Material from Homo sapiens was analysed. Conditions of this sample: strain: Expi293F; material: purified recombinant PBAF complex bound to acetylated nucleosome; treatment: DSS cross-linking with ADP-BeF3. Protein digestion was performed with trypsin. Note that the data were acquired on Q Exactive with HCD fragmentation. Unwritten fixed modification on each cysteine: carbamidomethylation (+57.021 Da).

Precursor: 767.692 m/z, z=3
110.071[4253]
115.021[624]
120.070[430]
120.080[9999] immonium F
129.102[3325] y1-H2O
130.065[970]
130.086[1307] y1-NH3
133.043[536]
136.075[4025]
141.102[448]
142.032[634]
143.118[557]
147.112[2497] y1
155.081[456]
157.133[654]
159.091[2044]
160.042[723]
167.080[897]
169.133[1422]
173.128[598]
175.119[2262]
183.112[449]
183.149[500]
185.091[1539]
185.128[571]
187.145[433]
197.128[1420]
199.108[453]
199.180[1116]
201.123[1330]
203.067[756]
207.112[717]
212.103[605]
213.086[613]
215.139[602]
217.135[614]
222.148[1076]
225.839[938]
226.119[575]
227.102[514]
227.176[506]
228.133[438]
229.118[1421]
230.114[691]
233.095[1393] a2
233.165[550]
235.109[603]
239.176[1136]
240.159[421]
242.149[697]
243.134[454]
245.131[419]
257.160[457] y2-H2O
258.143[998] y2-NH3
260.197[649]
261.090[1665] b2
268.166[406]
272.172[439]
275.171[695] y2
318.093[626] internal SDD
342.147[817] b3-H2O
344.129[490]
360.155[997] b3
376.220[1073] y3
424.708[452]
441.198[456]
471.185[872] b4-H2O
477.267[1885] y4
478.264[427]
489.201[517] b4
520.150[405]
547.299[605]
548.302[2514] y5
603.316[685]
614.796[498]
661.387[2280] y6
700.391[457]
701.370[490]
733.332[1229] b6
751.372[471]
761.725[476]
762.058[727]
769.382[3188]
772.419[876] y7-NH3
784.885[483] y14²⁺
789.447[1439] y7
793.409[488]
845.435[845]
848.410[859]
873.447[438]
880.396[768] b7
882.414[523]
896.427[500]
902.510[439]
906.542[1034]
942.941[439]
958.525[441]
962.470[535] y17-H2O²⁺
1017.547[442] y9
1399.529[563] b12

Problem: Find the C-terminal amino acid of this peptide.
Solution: Lysine, written K.

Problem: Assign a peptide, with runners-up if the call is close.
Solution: {"EMVEMLFSDDSDLQLATTQK": 0.99}